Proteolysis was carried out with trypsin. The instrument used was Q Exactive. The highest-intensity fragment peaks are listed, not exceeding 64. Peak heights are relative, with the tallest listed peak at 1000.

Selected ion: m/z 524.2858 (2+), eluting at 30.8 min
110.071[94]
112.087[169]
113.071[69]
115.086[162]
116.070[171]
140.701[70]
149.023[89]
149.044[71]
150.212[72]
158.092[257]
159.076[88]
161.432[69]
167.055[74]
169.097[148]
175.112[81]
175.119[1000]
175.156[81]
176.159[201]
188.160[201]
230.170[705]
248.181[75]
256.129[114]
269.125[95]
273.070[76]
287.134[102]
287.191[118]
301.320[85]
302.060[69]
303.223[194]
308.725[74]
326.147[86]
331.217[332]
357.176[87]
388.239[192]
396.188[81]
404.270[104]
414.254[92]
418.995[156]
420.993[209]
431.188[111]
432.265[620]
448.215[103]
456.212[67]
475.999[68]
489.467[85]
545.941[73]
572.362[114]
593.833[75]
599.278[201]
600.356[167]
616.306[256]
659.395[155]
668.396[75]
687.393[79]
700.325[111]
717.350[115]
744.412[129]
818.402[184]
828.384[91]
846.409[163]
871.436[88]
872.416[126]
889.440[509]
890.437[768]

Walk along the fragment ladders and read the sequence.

The precursor at m/z 524.2858 with charge 2+ has a neutral mass of 1046.557 Da.

y series, read from the C-terminus, beginning at water plus a proton (19.018):
y1 175.119: +156.101 = R
y 448.215: +273.096 = maybe C(+57.02) + L/I, or S + W; order not shown
y 616.306: +168.091 = maybe A + P; order not shown
y 717.350: +101.044 = T
Spacing between the final y ion and MH+: 330.21 = T with the terminal +229.16

Stepping through the b ions from the N-terminus, beginning from a proton (1.007):
b1 331.217: +330.210 = T with the terminal +229.16
b2 432.265: +101.048 = T
b4 600.356: +168.091 = maybe A + P; order not shown
b5 687.393: +87.037 = S
b6 744.412: +57.019 = G
Last b ion to MH+ minus water: 285.14 = maybe E + R, or V + W; order not shown

Across the two ladders, b 744.412 to the complement of y 175.119: 129.04 = E

Result: [TMT6plex]-TT[168.091 Da]SGER, incomplete where a mass is shown.

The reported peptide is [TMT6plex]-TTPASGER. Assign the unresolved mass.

168.091: PA, 168.090 by calculation
Total: 1046.556 Da calculated, 1046.557 Da from the precursor.

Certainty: high
Assignments: y1+ 175.119; y4+ 448.215; y6+ 616.306; y7+ 717.350; b1+ 331.217; b2+ 432.265; b4+ 600.356; b5+ 687.393; b6+ 744.412; y1-NH3+ 158.092; y2-NH3+ 287.134; y4-NH3+ 431.188; y6-NH3+ 599.278; y7-NH3+ 700.325; b2-H2O+ 414.254; a1+ 303.223; a2+ 404.270; a4+ 572.362; a5+ 659.395; int. PAS 256.129; int. TPAS 357.176; Imm-R-NH3 112.087; whole tag 230.170